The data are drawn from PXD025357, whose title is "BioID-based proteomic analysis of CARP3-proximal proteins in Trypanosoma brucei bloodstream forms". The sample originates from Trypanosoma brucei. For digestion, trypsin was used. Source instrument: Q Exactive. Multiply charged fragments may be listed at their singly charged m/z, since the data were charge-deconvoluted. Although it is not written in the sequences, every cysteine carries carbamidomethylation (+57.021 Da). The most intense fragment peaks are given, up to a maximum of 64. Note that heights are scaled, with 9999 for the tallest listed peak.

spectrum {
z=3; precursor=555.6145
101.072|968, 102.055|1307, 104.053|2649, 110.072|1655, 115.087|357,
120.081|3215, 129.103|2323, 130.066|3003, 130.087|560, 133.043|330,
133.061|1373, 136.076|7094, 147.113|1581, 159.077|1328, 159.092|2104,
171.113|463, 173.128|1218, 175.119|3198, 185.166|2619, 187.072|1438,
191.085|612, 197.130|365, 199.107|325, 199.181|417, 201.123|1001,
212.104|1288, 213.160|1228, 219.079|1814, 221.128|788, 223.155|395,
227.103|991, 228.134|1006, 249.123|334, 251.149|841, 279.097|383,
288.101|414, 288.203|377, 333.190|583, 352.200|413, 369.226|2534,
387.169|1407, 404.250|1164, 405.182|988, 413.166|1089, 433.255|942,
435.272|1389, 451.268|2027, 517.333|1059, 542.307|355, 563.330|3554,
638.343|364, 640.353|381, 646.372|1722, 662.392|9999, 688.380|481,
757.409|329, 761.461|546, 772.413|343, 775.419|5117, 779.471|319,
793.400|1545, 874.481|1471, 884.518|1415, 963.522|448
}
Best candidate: M[+15.9949]ASVPEADSVVQFLR, probability 99%
Mods: oxidation on M1; Precursor mass error: -1.4 ppm; Matched intensity: 36%; Cleavages seen: 9 of 14; Observed mass: 1663.822 Da; Residues the ladder does not order: M1-A2, S3-V4, P5-A7, D8-S9
Peak identities:
175.12 → y1+
288.20 → y2+
435.27 → y3+
563.33 → y4+
662.39 → y5+
761.46 → y6+
963.52 → y8+
219.08 → b2+
405.18 → b4+
288.10 → b3-H2O+
387.17 → b4-H2O+
191.09 → a2+
413.17 → internal PEAD
101.07 → imm(Q)
102.06 → imm(E)
104.05 → imm(M)
120.08 → imm(F)